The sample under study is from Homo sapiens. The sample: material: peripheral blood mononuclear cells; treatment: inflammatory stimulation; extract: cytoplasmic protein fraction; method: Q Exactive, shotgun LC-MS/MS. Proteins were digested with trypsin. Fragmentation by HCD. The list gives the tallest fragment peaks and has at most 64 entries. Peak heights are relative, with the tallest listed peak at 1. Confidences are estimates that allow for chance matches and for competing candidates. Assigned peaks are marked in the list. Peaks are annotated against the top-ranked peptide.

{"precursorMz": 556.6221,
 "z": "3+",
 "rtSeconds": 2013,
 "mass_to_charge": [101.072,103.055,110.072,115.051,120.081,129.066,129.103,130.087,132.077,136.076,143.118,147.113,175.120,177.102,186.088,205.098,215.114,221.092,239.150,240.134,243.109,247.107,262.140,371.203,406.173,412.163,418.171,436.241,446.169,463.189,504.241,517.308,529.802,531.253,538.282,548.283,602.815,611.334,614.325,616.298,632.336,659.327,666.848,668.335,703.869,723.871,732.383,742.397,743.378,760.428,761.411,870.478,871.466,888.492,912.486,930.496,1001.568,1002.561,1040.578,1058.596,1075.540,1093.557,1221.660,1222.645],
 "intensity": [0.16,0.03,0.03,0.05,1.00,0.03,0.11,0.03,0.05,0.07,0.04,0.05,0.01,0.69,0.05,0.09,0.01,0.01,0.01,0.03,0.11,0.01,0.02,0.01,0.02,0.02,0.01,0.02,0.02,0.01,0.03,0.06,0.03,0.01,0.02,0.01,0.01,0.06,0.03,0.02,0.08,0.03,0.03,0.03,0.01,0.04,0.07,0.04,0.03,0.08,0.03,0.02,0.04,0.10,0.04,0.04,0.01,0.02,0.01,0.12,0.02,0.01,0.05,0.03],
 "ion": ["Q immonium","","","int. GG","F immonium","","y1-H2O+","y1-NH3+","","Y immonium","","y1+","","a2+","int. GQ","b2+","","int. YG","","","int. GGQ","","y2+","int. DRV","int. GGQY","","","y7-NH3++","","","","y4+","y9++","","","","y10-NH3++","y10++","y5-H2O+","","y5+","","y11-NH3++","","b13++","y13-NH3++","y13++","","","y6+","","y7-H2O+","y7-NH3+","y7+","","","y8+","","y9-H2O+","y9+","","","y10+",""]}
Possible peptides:
1. GFGGQYGIQKDRVDK 0.99
Modifications: none | Mass error: +1.0 ppm | Protein: Hematopoietic lineage cell-specific protein (HCLS1, P14317) | Protein positions: 193-207 | Organism: Homo sapiens | Measured neutral mass: 1666.844 Da